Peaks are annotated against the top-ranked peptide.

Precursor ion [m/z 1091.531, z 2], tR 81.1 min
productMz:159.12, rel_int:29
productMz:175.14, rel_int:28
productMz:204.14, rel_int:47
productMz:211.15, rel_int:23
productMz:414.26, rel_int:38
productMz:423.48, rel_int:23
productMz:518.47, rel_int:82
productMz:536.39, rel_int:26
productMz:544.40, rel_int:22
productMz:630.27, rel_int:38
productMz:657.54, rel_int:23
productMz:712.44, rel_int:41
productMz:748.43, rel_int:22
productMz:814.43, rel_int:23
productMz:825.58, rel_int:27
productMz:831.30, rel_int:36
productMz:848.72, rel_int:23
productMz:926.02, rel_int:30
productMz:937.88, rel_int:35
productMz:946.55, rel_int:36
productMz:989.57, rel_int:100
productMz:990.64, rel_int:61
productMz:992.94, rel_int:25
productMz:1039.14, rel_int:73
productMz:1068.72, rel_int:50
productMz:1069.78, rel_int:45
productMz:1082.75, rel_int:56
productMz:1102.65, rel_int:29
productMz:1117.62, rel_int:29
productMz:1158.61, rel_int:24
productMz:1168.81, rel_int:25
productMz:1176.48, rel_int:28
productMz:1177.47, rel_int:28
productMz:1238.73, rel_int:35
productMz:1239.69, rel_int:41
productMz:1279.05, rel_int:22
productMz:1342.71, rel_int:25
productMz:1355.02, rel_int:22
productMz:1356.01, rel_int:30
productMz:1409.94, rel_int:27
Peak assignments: nothing assigned
Leading candidate: unknown
Neutral mass: 2181.047 Da

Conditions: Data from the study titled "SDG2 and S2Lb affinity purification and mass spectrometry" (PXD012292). The biological source of the sample is Arabidopsis thaliana. Sample conditions: material: seedlings; time: 10 days old. The enzyme used for digestion was trypsin. MS instrument: Orbitrap Fusion. Low-resolution MS/MS; allow 0.5 m/z on fragment masses.